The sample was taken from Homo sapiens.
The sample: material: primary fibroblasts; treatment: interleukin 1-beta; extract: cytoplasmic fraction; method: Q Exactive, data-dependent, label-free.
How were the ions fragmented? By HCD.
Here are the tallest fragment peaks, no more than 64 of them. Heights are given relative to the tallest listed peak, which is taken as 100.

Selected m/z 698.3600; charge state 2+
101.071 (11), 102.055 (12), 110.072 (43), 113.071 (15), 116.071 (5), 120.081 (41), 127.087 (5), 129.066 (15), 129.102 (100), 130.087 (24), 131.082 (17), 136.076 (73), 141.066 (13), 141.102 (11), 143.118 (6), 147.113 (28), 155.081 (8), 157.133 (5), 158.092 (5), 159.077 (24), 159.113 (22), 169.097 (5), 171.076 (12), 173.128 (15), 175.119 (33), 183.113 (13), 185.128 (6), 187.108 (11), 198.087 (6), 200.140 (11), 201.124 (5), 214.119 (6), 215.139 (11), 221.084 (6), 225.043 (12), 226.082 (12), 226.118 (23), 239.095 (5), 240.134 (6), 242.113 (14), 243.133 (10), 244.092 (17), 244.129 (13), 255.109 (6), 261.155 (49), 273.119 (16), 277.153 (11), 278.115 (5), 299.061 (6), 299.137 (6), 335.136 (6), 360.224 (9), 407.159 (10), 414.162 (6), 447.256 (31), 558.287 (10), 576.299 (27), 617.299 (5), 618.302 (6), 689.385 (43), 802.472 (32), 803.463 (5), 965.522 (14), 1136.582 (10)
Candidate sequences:
1. ASTGNYLLESVNK (0.99)
Modified residues: none | Monoisotopic mass: 1394.7042 Da | Organism: Homo sapiens
Fragment assignments: 102.055: imm(E), 129.102: y1-H2O, 130.087: y1-NH3, 131.082: a2, 136.076: imm(Y), 141.066: b2-H2O, 147.113: y1, 159.077: b2, 159.113: int SV-CO, 169.097: int SV-H2O, 187.108: int SV, 214.119: int VN, 215.139: int LE-CO, 242.113: b3-H2O, 243.133: int LE, 244.129: y2-NH3, 255.109: int TGN-H2O, 261.155: y2, 273.119: int TGN, 277.153: int YL, 278.115: int NY, 299.137: b4-H2O, 335.136: int GNY, 360.224: y3, 414.162: b5-NH3, 447.256: y4, 558.287: y5-H2O, 576.299: y5, 689.385: y6, 802.472: y7, 965.522: y8, 1136.582: y10